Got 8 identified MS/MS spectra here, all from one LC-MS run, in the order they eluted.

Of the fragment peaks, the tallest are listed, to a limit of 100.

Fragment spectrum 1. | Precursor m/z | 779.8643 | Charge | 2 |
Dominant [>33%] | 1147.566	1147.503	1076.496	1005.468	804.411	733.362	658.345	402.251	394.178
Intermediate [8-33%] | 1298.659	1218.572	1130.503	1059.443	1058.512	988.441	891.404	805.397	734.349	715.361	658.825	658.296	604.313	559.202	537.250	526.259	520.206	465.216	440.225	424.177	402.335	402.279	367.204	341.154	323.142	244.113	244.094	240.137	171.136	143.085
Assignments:
mz,ion
1076.50,y11
402.25,y4
1005.47,y10
394.18,b4-H2O
804.41,y8
1147.50,y12
733.36,y7
244.09,b2
323.14,b3-H2O
604.31,y6
891.40,y9
1218.57,y13
143.09,int. AA
658.30,y14(2+)
1059.44,y11-NH3
1130.50,y12-NH3
715.36,y15(2+)
1298.66,y14-NH3
240.14,int. PAA
341.15,b3
465.22,b5-H2O
537.25,b6-NH3
988.44,y10-NH3
1058.51,y11-H2O
First choice: ENPAAANSAESDGLGR (prob. 0.99)
Modified residues: none | Formula: C61H99N21O27 | Calculated mass: 1557.7019 Da | Stretches of unproven order: S11-D12, G13-R16

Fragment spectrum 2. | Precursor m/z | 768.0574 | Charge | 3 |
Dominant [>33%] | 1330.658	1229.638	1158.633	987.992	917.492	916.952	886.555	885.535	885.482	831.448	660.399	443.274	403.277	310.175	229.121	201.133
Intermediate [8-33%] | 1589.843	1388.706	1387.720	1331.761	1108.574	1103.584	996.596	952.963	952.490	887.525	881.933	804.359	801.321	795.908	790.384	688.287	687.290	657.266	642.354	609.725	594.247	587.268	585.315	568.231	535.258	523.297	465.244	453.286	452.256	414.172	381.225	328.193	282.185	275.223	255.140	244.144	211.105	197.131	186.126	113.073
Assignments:
mz,ion
885.54,y10
1158.63,y13
229.12,b2
201.13,a2
1229.64,y14
310.18,b3-H2O
987.99,y23(2+)
660.40,y7
916.95,y21(2+)
403.28,y4
443.27,y10(2+)
1330.66,y15
952.49,y22(2+)
1387.72,y16
452.26,b5-H2O
381.23,b4-H2O
328.19,b3
996.60,y11-H2O
211.11,b2-H2O
642.35,b7
186.13,int. GK
523.30,b6-H2O
1388.71,y16+i
1589.84,y18
First choice: EVVAAATASDGTAGSEPGASGIAGKK (prob. 0.90)
Modified residues: none | Formula: C95H160N28O38 | Calculated mass: 2301.1448 Da | Stretches of unproven order: E1-V2, A6-T7, S9-D10, G14-E16, P17-A19, S20-I22, A23-K26

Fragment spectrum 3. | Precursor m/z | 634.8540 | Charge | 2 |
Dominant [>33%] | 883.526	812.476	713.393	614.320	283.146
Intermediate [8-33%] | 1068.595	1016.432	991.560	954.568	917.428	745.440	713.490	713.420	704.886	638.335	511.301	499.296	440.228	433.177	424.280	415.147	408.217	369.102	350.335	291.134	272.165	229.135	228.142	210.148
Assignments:
mz,ion
614.32,y6
812.48,y8
883.53,y9
713.39,y7
1068.60,y11
954.57,y10
272.17,y2
440.23,b5-NH3
638.34,b7-NH3
First choice: SLNAAVVGEGVPR (prob. 0.99)
Modified residues: none | Formula: C54H93N17O18 | Calculated mass: 1267.6884 Da | Stretches of unproven order: S1-L2, G8-V11, P12-R13

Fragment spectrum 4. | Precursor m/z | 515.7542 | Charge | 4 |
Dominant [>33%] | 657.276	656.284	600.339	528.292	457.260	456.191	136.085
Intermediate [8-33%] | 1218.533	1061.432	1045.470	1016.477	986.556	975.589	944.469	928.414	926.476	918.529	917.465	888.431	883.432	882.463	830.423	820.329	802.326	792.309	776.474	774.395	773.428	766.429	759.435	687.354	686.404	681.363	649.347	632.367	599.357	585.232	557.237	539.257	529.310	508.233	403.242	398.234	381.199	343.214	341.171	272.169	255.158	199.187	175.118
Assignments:
mz,ion
528.29,y5
457.26,y4
456.19,int. PWGD
343.21,y3
773.43,y8
199.19,a2
255.16,y2-NH3
585.23,int. PWGDE
272.17,y2
830.42,y9
944.47,y11
175.12,y1
508.23,y12(2+)
882.46,b8
926.48,y11-H2O
1045.47,b9
First choice: ILPWGDEAYAGGGSSAANAPR (prob. 0.90)
Modified residues: none | Formula: C90H134N26O30 | Calculated mass: 2058.9759 Da | Protein: Ricin B-like lectin R40C1 (R40C1_1, A0A317YG24) | Protein's organism: Zea mays | Stretches of unproven order: I1-A8, S14-A16

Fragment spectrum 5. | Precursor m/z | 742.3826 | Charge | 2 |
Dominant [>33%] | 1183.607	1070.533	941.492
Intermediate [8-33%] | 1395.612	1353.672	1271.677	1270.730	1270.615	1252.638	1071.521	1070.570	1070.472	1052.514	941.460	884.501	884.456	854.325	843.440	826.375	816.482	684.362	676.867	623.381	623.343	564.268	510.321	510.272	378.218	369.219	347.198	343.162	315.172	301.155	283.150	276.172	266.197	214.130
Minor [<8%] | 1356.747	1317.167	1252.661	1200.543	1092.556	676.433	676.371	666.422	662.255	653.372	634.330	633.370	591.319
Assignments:
mz,ion
941.49,y8
1070.53,y9
1183.61,y10
510.27,y4
301.16,b3
283.15,b3-H2O
1270.62,y11
884.46,y7
1071.52,y9+i
1252.64,y11-H2O
315.17,int. NSL
623.34,y5
276.17,y2
347.20,y3
1052.51,y9-H2O
First choice: VNSLEGNFIYATR (prob. 0.99)
Modified residues: none | Formula: C66H102N18O21 | Calculated mass: 1482.7467 Da | Stretches of unproven order: V1-N2, N7-F8, T12-R13

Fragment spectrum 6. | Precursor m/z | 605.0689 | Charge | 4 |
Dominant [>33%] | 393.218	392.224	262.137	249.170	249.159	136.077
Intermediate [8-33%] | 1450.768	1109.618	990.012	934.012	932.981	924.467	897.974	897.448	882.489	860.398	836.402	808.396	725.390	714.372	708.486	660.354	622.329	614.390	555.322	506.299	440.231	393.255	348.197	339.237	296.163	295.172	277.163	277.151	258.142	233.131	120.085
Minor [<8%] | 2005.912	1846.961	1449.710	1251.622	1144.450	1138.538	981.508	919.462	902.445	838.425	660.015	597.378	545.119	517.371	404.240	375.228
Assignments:
mz,ion
249.16,a2
136.08,imm. Y
277.15,b2
614.39,y5
1109.62,y9
555.32,y9(2+)
932.98,y16(2+)
725.39,b6
440.23,b3
924.47,y16-NH3(2+)
348.20,int. YIA
660.35,y17(3+)+i
897.45,y15(2+)
258.14,y2-H2O
714.37,y18(3+)
339.24,int. PLK
836.40,b14-H2O(2+)
622.33,y16(3+)
597.38,y5-NH3
902.45,b15(2+)
404.24,y3
660.02,y17(3+)
838.43,y14-NH3(2+)
1846.96,y16-H2O
First choice: YLYIATNEPDKSFFNPLKEK (prob. 0.90)
Modified residues: none | Formula: C114H169N25O33 | Calculated mass: 2416.2315 Da | Stretches of unproven order: Y1-L2, N7-K11, S12-N15, P16-L17, K18-K20

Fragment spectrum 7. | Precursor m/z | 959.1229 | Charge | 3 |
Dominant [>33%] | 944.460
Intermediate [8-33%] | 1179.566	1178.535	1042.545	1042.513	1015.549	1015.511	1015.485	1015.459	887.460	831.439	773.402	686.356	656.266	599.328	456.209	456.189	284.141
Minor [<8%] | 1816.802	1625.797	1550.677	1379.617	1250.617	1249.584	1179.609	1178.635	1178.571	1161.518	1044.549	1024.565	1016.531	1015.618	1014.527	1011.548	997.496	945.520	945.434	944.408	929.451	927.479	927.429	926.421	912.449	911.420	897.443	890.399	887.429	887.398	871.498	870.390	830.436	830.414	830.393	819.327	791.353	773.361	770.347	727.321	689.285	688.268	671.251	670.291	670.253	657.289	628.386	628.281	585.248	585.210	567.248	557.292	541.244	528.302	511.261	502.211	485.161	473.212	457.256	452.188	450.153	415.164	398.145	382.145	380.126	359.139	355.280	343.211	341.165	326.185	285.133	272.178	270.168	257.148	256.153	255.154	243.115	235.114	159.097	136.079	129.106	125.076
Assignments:
mz,ion
944.46,y11
1015.49,y12
1042.55,b9
456.19,int. PWGD
456.21,b8-H2O(2+)
773.40,y8
599.33,y6
284.14,int. PW
656.27,int. PWGDEA
686.36,y7
528.30,y5
272.18,y2
671.25,b6-NH3
255.15,y2-NH3
929.45,b8
326.19,y3-NH3
343.21,y3
359.14,int. WGD
887.43,y10
1249.58,y14
1550.68,y17
341.17,int. PWG
415.16,b4
912.45,b8-NH3
1178.57,y13
1816.80,y19-NH3
670.25,b6-H2O
1014.53,a9
511.26,y5-NH3
457.26,y4
688.27,b6
830.41,y9
911.42,b8-H2O
927.43,y11-NH3
997.50,y12-H2O
1161.52,y13-NH3
870.39,y10-NH3
485.16,b5-NH3
926.42,y11-H2O
398.15,b4-NH3
First choice: GDNQSWKILPWGDEAYAGGGSSAANAPR (prob. 0.99)
Modified residues: none | Formula: C125H183N37O42 | Calculated mass: 2874.3321 Da | Protein: Ricin B-like lectin R40C1 (R40C1_1, A0A317YG24) | Protein's organism: Zea mays | Stretches of unproven order: G1-Q4, S5-W6, K7-I8, P10-W11, G12-E14, P27-R28

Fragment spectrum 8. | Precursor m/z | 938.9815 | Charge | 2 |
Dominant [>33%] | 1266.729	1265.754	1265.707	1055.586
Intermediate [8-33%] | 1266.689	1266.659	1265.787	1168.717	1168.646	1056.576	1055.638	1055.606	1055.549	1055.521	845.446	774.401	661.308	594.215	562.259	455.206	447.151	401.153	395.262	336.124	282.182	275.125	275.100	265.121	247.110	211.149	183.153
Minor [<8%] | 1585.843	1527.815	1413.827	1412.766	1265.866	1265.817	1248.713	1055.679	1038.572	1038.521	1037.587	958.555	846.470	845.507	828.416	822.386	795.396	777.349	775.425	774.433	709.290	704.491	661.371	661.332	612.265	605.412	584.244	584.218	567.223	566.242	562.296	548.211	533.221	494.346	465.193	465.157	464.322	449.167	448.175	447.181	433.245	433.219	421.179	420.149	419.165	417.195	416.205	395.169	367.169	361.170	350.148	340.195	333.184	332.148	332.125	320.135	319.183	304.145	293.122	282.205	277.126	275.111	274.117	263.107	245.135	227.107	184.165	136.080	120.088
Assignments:
mz,ion
1055.59,y10
1265.71,y12
447.15,b4-H2O
845.45,y8
594.22,b5-H2O
562.26,y5
265.12,a2
275.10,b2-H2O
336.12,int. YGD
1168.65,y11
282.18,int. PIA
774.40,y7
395.26,int. LPIA
958.56,y9
433.22,y4
1248.71,y12-NH3
465.16,b4
1412.77,y13
293.12,b2
661.33,y6
605.41,int. PLPIAL
319.18,y3
332.13,b3-H2O
1038.57,y10-NH3
350.15,b3
709.29,b6
1037.59,y10-H2O
822.39,b7
416.21,y4-NH3
828.42,y8-NH3
1527.82,y14
First choice: EYGDFPLPIALVENSGR (prob. 0.99)
Modified residues: none | Formula: C85H129N21O27 | Calculated mass: 1875.9367 Da | Stretches of unproven order: E1-Y2, S15-R17

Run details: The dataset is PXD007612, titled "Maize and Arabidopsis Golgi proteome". Species listed for the study: Arabidopsis thaliana and Zea mays. Sucrose-gradient flotation centrifugation of membranes, optional free-flow electrophoresis fractionation, acetone precipitation, overnight trypsin digestion; nanoLC on C18 ChromXP trap and analytical columns (120 min) coupled to a TripleTOF 5600 plus. Proteins were subjected to digestion with trypsin. The instrument in this experiment was TripleTOF 5600.